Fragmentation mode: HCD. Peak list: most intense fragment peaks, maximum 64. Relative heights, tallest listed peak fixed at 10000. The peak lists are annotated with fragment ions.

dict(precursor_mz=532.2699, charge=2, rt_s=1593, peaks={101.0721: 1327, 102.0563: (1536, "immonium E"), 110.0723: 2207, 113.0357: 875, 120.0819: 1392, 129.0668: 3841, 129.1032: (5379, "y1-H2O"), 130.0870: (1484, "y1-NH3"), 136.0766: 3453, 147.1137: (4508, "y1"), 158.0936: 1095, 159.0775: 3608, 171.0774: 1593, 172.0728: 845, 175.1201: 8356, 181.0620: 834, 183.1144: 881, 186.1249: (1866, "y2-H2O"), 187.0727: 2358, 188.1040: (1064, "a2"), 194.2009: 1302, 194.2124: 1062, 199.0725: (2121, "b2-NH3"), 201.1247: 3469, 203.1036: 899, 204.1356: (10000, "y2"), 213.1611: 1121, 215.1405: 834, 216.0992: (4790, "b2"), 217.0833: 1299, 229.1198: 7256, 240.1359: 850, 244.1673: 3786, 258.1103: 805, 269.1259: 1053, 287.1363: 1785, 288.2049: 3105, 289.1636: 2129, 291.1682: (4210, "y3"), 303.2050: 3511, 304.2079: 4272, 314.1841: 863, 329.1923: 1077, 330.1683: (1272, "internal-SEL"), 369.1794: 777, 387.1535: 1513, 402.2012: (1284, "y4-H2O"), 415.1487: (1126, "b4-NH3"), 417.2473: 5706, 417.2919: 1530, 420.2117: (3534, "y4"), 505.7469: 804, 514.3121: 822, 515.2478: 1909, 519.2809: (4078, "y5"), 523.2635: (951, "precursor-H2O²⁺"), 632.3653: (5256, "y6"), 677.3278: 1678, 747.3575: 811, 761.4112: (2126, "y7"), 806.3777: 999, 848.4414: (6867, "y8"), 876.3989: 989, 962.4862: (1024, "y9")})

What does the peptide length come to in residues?
The peptide is 10 residues long.

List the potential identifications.
TNSELVQ[Deamidated]SGK (99%)

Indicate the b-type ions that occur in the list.
b2.